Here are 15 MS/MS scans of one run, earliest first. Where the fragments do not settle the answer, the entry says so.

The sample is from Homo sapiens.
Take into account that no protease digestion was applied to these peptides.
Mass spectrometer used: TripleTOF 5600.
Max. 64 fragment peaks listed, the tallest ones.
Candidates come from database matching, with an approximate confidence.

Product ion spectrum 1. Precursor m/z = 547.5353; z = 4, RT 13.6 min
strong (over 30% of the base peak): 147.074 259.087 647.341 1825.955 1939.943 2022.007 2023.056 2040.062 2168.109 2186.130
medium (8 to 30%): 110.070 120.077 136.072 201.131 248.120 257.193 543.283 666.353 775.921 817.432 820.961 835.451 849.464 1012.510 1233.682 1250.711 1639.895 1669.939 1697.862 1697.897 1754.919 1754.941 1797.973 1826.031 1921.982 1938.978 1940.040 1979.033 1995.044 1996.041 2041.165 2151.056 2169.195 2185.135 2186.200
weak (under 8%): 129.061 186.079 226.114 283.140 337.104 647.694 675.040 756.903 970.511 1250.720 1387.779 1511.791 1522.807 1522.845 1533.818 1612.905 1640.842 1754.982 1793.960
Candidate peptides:
1. GQDKIRPLWRHYFQNTQ | probable, 90%
Formula: C99H147N31O26
Calculated monoisotopic mass: 2186.1134 Da
Explained intensity: 34%
Annotated peaks: Imm-H at 110.070, y1 at 147.074, y2 at 248.120, precursor-NH3(4+) at 543.283, b15(3+) at 647.341, b12(2+) at 775.921, b13(2+) at 849.464, b15(2+) at 970.511, b16-NH3(2+) at 1012.510, b10-NH3 at 1233.682, b10 at 1250.711, b11 at 1387.779, b12-NH3 at 1533.818, b13 at 1697.897, a14 at 1797.973, b14 at 1825.955, b15-H2O at 1921.982, b15 at 1940.040, b16-H2O at 2023.056

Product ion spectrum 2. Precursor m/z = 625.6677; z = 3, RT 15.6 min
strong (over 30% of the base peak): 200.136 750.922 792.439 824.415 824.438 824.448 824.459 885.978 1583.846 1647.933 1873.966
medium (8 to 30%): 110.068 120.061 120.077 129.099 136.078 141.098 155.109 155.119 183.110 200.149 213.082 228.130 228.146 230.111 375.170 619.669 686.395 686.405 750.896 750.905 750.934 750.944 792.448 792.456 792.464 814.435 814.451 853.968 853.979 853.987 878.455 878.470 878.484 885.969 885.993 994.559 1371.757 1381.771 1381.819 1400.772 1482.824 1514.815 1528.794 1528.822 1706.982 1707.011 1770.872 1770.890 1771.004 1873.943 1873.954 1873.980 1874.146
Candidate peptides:
1. NIM(ox)EIQPFRRAAAIQT | probable, 90%
Formula: C81H135N25O24S
Calculated monoisotopic mass: 1873.9833 Da
Explained intensity: 38%
Annotated peaks: y1 at 120.061, a2 at 200.136, b2 at 228.130, y2-H2O at 230.111, b3 at 375.170, precursor-H2O(3+) at 619.669, y12(2+) at 686.395, y13(2+) at 750.922, y14-CH4SO(2+) at 792.439, b14(2+) at 814.435, b7-H2O at 824.415, y14(2+) at 824.438, b15(2+) at 878.470, y12 at 1371.757, y13-H2O at 1482.824, b13 at 1514.815, y14-CH4SO at 1583.846

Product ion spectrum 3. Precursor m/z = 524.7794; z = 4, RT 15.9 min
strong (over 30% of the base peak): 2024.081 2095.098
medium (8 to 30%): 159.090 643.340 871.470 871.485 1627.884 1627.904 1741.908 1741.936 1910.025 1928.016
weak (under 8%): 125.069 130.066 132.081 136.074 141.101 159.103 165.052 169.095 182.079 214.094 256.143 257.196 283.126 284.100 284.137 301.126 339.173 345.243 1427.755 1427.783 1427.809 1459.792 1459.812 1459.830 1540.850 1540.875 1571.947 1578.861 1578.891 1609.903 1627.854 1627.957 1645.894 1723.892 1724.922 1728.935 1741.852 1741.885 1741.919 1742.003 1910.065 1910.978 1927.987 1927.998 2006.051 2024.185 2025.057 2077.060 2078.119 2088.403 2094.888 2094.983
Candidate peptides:
1. APWNSLSLAQRRGFTKTY | probable, 90%
Formula: C95H146N28O26
Calculated monoisotopic mass: 2095.0963 Da
Explained intensity: 30%
Annotated peaks: Imm-Y at 136.074, a2 at 141.101, Imm-W at 159.090, b2 at 169.095, y1 at 182.079, y2 at 283.126, y16(3+) at 643.340, y15(2+) at 871.470, y12 at 1427.783, y13 at 1540.850, y14-H2O at 1609.903, y14 at 1627.884, y15-H2O at 1723.892, y15-NH3 at 1724.922, y15 at 1741.936, y16-H2O at 1910.025, y16-NH3 at 1910.978, y16 at 1928.016, y17 at 2025.057

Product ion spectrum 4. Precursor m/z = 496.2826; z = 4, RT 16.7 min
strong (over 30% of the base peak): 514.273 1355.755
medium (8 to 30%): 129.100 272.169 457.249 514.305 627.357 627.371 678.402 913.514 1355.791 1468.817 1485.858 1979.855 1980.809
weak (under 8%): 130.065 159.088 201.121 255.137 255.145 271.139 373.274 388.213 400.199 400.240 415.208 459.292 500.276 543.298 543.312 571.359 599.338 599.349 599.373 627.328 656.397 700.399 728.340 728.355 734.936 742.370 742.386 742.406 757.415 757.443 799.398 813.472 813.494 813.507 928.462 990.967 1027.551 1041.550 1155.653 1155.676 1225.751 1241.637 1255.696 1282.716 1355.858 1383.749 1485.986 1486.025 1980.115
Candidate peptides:
1. VTKGNVTIKIWDIGGQPR | confident, 99%
Formula: C89H148N26O25
Calculated monoisotopic mass: 1981.1109 Da
Explained intensity: 57%
Annotated peaks: b2 at 201.121, y2-NH3 at 255.145, internal-GNV at 271.139, y2 at 272.169, y3 at 400.240, y4 at 457.249, b5 at 500.276, y5 at 514.273, internal-KIWD at 543.298, a6 at 571.359, b6 at 599.349, y6 at 627.357, b12(2+) at 678.402, b7 at 700.399, b13(2+) at 734.936, y7 at 742.386, b8 at 813.472, y8 at 928.462, y9 at 1041.550, y11 at 1282.716, b12 at 1355.755, y12 at 1383.749, b13 at 1468.817

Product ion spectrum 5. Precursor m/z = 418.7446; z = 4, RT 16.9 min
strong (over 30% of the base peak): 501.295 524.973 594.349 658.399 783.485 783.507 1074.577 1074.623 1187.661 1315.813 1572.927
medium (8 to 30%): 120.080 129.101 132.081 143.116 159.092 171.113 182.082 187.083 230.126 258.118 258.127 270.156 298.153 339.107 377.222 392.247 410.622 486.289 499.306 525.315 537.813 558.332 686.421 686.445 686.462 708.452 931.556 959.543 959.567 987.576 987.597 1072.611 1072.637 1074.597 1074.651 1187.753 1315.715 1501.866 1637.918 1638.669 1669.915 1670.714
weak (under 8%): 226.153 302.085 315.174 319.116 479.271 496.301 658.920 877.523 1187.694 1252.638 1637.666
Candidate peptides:
1. VAWKLSGFPKNRVIG | possible, 50%
2. VAWKISGFPKNRVIG | possible, 50%
The I/L forms fit the peaks equally well.
Annotated peaks, assuming the first: Imm-F at 120.080, a2 at 143.116, Imm-W at 159.092, b2 at 171.113, internal-PK at 226.153, internal-AW-CO at 230.126, internal-AW at 258.127, y7(2+) at 392.247, internal-PKNR at 496.301, internal-AWKL at 499.306, y13(3+) at 501.295, y14(3+) at 524.973, y14(3+) isotope at 525.315, y10(2+) at 537.813, y5 at 558.332, y11(2+) at 594.349, y12(2+) at 658.399, internal-PKNRVI at 708.452, y7 at 783.485, y9 at 987.576, y10 at 1074.597, y11 at 1187.694, y13 at 1501.866

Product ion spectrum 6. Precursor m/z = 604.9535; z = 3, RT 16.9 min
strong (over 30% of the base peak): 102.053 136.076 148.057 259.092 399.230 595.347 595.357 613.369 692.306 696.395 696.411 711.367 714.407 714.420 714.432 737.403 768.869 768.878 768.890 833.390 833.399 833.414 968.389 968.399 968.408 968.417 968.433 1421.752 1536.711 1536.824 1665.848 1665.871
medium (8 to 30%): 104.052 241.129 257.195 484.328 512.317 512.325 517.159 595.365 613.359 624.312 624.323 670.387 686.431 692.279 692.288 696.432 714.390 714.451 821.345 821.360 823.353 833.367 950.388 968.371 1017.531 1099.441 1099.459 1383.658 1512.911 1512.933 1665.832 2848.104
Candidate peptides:
1. RELLTTMGDRFTDEE | confident, 99%
Formula: C75H121N21O29S
Calculated monoisotopic mass: 1811.8360 Da
Explained intensity: 36%
Annotated peaks: Imm-E at 102.053, Imm-M at 104.052, y1 at 148.057, y2-H2O at 259.092, b3 at 399.230, a4 at 484.328, b4 at 512.317, b5-H2O at 595.357, b5 at 613.369, a6 at 686.431, b6-H2O at 696.411, b12(2+) at 711.367, b6 at 714.420, b13(2+) at 768.878, b14(2+) at 833.399, y8-H2O at 950.388, y8 at 968.399, b9 at 1017.531, y9 at 1099.441, b12 at 1421.752, b13 at 1536.711, b14 at 1665.832

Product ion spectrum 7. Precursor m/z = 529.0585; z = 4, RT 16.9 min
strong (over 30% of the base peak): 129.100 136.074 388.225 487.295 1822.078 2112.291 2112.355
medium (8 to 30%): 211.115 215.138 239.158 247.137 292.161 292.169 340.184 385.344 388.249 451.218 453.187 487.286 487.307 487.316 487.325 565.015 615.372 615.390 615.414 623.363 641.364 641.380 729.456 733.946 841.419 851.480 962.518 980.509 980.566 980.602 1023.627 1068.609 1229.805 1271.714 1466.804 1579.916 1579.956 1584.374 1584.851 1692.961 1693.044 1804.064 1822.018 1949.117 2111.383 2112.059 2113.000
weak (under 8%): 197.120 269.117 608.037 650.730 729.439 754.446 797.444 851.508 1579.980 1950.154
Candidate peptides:
1. YKELIERIPELNKVARAA | confident, 99%
Formula: C95H161N27O27
Calculated monoisotopic mass: 2112.2055 Da
Explained intensity: 32%
Annotated peaks: Imm-Y at 136.074, b3(2+) at 211.115, b2 at 292.169, y4 at 388.225, y5 at 487.295, y15(3+) at 565.015, y16(3+) at 608.037, y6 at 615.390, y17(3+) at 650.730, y7 at 729.439, y13(2+) at 733.946, y10 at 1068.609, b10 at 1271.714, y13 at 1466.804, y14 at 1579.916, y15 at 1693.044, y16-H2O at 1804.064, y16 at 1822.078, y17 at 1950.154

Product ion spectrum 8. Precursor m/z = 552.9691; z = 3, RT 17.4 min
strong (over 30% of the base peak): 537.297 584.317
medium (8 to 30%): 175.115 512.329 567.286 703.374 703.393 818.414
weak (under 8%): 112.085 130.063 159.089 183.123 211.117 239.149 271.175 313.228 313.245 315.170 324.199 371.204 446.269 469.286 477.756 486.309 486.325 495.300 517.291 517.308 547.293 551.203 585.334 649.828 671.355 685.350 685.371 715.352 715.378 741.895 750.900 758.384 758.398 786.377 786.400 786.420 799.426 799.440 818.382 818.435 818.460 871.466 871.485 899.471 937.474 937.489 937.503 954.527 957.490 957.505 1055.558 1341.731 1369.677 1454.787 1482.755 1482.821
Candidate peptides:
1. RALAGDVRDWASAIR | confident, 99%
Formula: C71H117N25O21
Calculated monoisotopic mass: 1655.8856 Da
Explained intensity: 74%
Annotated peaks: Imm-R-NH3 at 112.085, Imm-W at 159.089, y1 at 175.115, b2-NH3 at 211.117, y2-NH3 at 271.175, a3 at 313.228, b3-NH3 at 324.199, internal-DVR at 371.204, y4 at 446.269, b5 at 469.286, b9(2+) at 477.756, y5 at 517.308, y9(2+) at 537.297, precursor-NH3(3+) at 547.293, b6-NH3 at 567.286, b6 at 584.317, b12(2+) at 649.828, b13(2+) at 685.350, y6-H2O at 685.371, y6 at 703.393, y13(2+) at 715.378, b14(2+) at 741.895, y14(2+) at 750.900, y7 at 818.414, b9-NH3 at 937.489, b9 at 954.527, y8-NH3 at 957.490, y9-H2O at 1055.558, b13 at 1369.677, a14 at 1454.787, b14 at 1482.755

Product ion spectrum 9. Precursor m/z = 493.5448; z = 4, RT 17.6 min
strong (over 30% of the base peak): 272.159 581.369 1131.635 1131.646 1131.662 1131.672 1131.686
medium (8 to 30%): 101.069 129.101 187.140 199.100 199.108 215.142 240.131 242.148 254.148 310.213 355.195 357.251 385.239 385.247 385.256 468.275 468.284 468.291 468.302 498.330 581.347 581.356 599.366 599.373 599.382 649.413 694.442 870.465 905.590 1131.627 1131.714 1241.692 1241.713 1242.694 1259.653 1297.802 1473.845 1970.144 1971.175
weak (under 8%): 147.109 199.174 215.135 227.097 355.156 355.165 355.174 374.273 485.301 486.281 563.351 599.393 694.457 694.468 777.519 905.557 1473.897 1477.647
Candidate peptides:
1. TGLLLTLQPEQKFQKVK | confident, 99%
Formula: C91H155N23O25
Calculated monoisotopic mass: 1970.1564 Da
Explained intensity: 39%
Annotated peaks: Imm-Q at 101.069, y1-H2O at 129.101, y1 at 147.109, b3-H2O at 254.148, b3 at 272.159, internal-QPE at 355.165, y3-NH3 at 357.251, y3 at 374.273, b4 at 385.247, y16(4+) at 468.284, y4-NH3 at 485.301, b5 at 498.330, b6-H2O at 581.369, b6 at 599.373, y5 at 649.413, b7-H2O at 694.457, y6 at 777.519, y7 at 905.557, y9 at 1131.646, y10-H2O at 1241.692, y10-NH3 at 1242.694, y12 at 1473.845, precursor at 1971.175

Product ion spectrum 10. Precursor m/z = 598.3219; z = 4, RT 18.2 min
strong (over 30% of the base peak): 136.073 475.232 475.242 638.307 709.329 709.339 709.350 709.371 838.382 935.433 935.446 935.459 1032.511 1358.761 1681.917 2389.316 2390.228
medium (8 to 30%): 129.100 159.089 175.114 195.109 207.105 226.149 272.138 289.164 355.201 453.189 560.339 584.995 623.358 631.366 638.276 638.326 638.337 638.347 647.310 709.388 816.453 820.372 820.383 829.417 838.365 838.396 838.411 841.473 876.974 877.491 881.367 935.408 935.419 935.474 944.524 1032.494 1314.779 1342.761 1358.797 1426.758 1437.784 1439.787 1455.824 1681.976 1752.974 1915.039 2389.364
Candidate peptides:
1. IPKEKFWKISTPPEAYWNR | probable, 90%
Formula: C115H168N28O28
Calculated monoisotopic mass: 2389.2583 Da
Explained intensity: 39%
Annotated peaks: Imm-Y at 136.073, Imm-W at 159.089, y1 at 175.114, y2-NH3 at 272.138, y2 at 289.164, internal-PKE at 355.201, y3 at 475.242, b15(3+) at 584.995, y4 at 638.307, y5 at 709.339, internal-PKEKFW at 816.453, y6-H2O at 820.372, y6 at 838.382, b14(2+) at 841.473, b15(2+) at 876.974, y7 at 935.433, y8 at 1032.494, b11 at 1358.797, b12-H2O at 1437.784, b12 at 1455.824, b14 at 1681.917, b15 at 1752.974

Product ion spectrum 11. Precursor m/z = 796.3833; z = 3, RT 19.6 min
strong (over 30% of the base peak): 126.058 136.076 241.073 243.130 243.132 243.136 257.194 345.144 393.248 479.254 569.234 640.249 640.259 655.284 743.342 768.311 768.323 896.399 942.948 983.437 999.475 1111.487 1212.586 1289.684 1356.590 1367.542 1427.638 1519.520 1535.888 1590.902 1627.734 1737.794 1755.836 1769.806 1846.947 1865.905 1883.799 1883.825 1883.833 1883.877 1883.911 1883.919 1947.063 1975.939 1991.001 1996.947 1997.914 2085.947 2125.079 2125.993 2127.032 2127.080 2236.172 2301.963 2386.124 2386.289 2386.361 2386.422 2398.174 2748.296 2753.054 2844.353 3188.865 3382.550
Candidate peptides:
1. HGDQMAQKSQSTQISQELEEL | confident, 99%
Formula: C97H159N29O39S
Calculated monoisotopic mass: 2386.1071 Da
Explained intensity: 27%
Annotated peaks: y2-H2O at 243.132, internal-SQE at 345.144, b5 at 569.234, b6 at 640.249, y6-NH3 at 743.342, b7 at 768.311, b8 at 896.399, b17(2+) at 942.948, b9 at 983.437, b18(2+) at 999.475, b10 at 1111.487, b13 at 1427.638, b15 at 1627.734, b16-H2O at 1737.794, b16 at 1755.836, b18 at 1997.914, b19 at 2127.032

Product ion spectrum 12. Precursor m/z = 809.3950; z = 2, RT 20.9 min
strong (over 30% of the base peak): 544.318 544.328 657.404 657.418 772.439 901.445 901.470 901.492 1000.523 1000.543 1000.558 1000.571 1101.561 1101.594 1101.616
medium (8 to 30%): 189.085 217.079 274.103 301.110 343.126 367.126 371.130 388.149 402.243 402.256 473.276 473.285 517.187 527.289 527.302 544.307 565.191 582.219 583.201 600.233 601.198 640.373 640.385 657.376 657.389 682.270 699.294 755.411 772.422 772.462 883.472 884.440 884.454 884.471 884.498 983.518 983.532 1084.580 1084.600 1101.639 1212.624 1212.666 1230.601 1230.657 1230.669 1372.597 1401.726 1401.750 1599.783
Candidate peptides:
1. SEGNETVEDIAARLN | confident, 99%
Formula: C65H108N20O28
Calculated monoisotopic mass: 1616.7642 Da
Explained intensity: 46%
Annotated peaks: a2 at 189.085, b2 at 217.079, b3 at 274.103, internal-EGN at 301.110, b4-NH3 at 371.130, b4 at 388.149, y3 at 402.243, y4 at 473.285, b5 at 517.187, y5-NH3 at 527.289, y5 at 544.318, b6-H2O at 600.233, b6-NH3 at 601.198, y6-NH3 at 640.373, y6 at 657.404, b7-H2O at 699.294, y7-NH3 at 755.411, y7 at 772.439, y8-H2O at 883.472, y8-NH3 at 884.454, y8-H2O isotope at 884.471, y8 at 901.470, y9-NH3 at 983.518, y9 at 1000.543, y10-NH3 at 1084.580, y10 at 1101.594, y11-H2O at 1212.624, y11 at 1230.657, b13 at 1372.597, y13 at 1401.726

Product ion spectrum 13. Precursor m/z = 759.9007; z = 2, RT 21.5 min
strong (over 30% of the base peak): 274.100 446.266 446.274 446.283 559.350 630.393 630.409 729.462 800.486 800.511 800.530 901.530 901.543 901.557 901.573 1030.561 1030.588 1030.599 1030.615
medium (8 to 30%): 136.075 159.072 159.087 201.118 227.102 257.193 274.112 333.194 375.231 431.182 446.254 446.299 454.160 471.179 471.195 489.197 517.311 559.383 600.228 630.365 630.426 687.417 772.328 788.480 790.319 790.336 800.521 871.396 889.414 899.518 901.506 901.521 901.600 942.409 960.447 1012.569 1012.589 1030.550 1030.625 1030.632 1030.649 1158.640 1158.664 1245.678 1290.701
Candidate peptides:
1. TGDSQETAVAIASRL | confident, 99%
Formula: C62H107N19O25
Calculated monoisotopic mass: 1517.7686 Da
Explained intensity: 42%
Annotated peaks: b2 at 159.072, b3 at 274.100, y3 at 375.231, y4 at 446.274, b5-H2O at 471.179, b5 at 489.197, y5 at 559.350, b6-H2O at 600.228, y6 at 630.393, y7 at 729.462, b8-H2O at 772.328, b8 at 790.319, y8 at 800.511, b9-H2O at 871.396, b9 at 889.414, y9 at 901.543, b10-H2O at 942.409, b10 at 960.447, y10-H2O at 1012.569, y10 at 1030.588, y11 at 1158.640, y12 at 1245.678

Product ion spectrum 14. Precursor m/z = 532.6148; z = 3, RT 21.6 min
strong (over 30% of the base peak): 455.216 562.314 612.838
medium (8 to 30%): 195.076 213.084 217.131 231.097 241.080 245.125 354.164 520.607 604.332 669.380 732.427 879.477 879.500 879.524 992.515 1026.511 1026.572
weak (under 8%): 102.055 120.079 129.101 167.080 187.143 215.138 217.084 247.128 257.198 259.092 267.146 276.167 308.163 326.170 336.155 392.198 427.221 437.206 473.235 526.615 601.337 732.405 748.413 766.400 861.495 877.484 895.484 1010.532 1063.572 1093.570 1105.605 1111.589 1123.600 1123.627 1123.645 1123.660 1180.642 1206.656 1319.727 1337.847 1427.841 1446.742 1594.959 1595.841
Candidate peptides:
1. TDKQPLQKPSHCTI | probable, 90%
Formula: C68H114N20O22S
Calculated monoisotopic mass: 1594.8137 Da
Explained intensity: 30%
Annotated peaks: y2-H2O at 215.138, b2 at 217.084, y3 at 336.155, b4-H2O at 455.216, b4 at 473.235, precursor-H2O(3+) at 526.615, b10(2+) at 562.314, y9 at 1026.511, b10-H2O at 1105.605, b10 at 1123.600, b13-H2O at 1446.742

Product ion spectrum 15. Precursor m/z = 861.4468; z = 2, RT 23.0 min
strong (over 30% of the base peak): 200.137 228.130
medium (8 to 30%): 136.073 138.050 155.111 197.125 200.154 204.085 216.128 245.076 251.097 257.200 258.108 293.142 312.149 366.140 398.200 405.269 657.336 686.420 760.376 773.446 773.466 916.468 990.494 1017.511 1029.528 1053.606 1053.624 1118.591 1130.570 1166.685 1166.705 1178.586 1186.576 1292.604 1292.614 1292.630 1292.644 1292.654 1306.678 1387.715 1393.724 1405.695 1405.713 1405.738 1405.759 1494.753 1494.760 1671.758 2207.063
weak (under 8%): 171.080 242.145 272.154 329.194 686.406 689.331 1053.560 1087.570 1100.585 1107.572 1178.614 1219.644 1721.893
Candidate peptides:
1. NITSSTCELSKQLNIA | confident, 99%
Formula: C71H124N20O27S
Calculated monoisotopic mass: 1720.8665 Da
Explained intensity: 41%
Annotated peaks: a2 at 200.137, b2 at 228.130, b3-NH3 at 312.149, b3 at 329.194, b4-H2O at 398.200, y6 at 686.420, b14(2+) at 760.376, y7 at 773.446, y10-H2O at 1100.585, y10 at 1118.591, y11 at 1219.644, b12 at 1292.614, y12 at 1306.678, b13-H2O at 1387.715, y13 at 1393.724, b13 at 1405.695, y14 at 1494.753, precursor at 1721.893